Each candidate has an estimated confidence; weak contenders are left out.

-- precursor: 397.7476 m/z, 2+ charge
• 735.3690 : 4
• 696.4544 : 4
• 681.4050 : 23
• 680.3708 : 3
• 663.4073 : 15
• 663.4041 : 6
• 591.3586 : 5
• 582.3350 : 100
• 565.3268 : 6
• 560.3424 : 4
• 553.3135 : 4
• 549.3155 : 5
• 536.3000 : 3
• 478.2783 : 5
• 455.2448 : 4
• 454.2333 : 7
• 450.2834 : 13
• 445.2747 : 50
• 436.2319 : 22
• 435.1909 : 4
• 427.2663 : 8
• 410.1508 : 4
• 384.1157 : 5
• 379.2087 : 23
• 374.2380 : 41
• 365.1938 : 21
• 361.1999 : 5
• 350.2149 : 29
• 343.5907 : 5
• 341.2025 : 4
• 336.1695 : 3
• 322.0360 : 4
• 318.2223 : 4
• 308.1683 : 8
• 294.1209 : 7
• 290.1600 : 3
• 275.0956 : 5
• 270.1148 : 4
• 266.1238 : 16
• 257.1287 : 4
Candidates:
  IVHAGIGK (99%)
PTMs: none
Calculated mass: 793.4810 Da
Bonds covered: 6 of 7
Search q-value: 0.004
Organism: Caulobacter vibrioides
Observed mass: 793.481 Da
Specificity: one end was not made by the enzyme
Order not shown by the fragments: G7-K8
Annotation:
• 735.3690 : 4 (?)
• 696.4544 : 4 (?)
• 681.4050 : 23 (y(7))
• 680.3708 : 3 (?)
• 663.4073 : 15 (?)
• 663.4041 : 6 (?)
• 591.3586 : 5 (b(6))
• 582.3350 : 100 (y(6))
• 565.3268 : 6 (?)
• 560.3424 : 4 (?)
• 553.3135 : 4 (?)
• 549.3155 : 5 (?)
• 536.3000 : 3 (?)
• 478.2783 : 5 (b(5))
• 455.2448 : 4 (?)
• 454.2333 : 7 (?)
• 450.2834 : 13 (a(5))
• 445.2747 : 50 (y(5))
• 436.2319 : 22 (?)
• 435.1909 : 4 (?)
• 427.2663 : 8 (?)
• 410.1508 : 4 (?)
• 384.1157 : 5 (?)
• 379.2087 : 23 (HAGI internal)
• 374.2380 : 41 (y(4))
• 365.1938 : 21 (VHAG internal)
• 361.1999 : 5 (?)
• 350.2149 : 29 (b(3))
• 343.5907 : 5 (?)
• 341.2025 : 4 (y(7)^2)
• 336.1695 : 3 (?)
• 322.0360 : 4 (?)
• 318.2223 : 4 (?)
• 308.1683 : 8 (VHA internal)
• 294.1209 : 7 (?)
• 290.1600 : 3 (?)
• 275.0956 : 5 (?)
• 270.1148 : 4 (?)
• 266.1238 : 16 (HAG internal)
• 257.1287 : 4 (?)

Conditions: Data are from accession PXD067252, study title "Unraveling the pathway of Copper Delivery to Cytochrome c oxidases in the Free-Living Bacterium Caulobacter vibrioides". The origin of the sample is Caulobacter vibrioides NA1000. Recorded for this sample: strain: NA1000; material: whole cells. Proteolytic enzyme: trypsin. Recorded on timsTOF Pro.